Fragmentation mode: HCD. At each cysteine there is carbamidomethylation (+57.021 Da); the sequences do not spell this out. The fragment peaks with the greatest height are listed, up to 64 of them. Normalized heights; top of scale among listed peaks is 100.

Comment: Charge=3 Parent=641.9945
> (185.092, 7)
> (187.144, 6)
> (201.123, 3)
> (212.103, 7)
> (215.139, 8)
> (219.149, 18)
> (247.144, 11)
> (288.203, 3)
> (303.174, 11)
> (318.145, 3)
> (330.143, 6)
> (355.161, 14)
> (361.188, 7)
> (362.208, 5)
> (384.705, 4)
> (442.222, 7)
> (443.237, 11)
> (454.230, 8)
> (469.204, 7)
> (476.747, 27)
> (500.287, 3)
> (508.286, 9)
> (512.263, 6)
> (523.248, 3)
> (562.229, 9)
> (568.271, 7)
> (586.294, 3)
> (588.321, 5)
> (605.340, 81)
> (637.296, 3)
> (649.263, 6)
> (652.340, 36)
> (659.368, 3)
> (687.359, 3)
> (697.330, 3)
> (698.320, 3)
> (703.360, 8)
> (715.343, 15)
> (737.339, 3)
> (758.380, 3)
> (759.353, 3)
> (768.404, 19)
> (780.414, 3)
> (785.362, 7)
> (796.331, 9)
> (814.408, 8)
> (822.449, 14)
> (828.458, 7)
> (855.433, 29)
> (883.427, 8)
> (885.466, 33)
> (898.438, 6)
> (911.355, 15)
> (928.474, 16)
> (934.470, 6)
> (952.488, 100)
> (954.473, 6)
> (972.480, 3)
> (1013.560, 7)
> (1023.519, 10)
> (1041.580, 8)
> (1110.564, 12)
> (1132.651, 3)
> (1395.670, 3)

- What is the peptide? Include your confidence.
  FVNPAGEVSAPSYPGYLR
Confidence: 0.99
Close rivals: none close

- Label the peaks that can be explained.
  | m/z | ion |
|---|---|
| 185.092 | int. PS |
| 212.103 | int. NP |
| 219.149 | a2 |
| 247.144 | b2 |
| 288.203 | y2 |
| 303.174 | y5^2 |
| 318.145 | int. YPG |
| 355.161 | int. PAGE |
| 361.188 | b3 |
| 384.705 | y6^2 |
| 454.230 | int. PAGEV |
| 476.747 | y8^2 |
| 508.286 | y4 |
| 512.263 | y9^2 |
| 586.294 | b6 |
| 588.321 | y5-NH3 |
| 605.340 | y5 |
| 697.330 | b7-H2O |
| 698.320 | b7-NH3 |
| 715.343 | b7 |
| 768.404 | y6 |
| 814.408 | b8 |
| 855.433 | y7 |
| 883.427 | b9-H2O |
| 934.470 | y8-H2O |
| 952.488 | y8 |
| 954.473 | b10-H2O |
| 972.480 | b10 |
| 1023.519 | y9 |
| 1110.564 | y10 |
| 1395.670 | y13 |

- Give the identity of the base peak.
  That's y8 at m/z 952.488, in other words the last 8 residues (PSYPGYLR), charge 1+.

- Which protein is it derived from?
  Spartin (SPART, Q8N0X7), residues 232 to 249.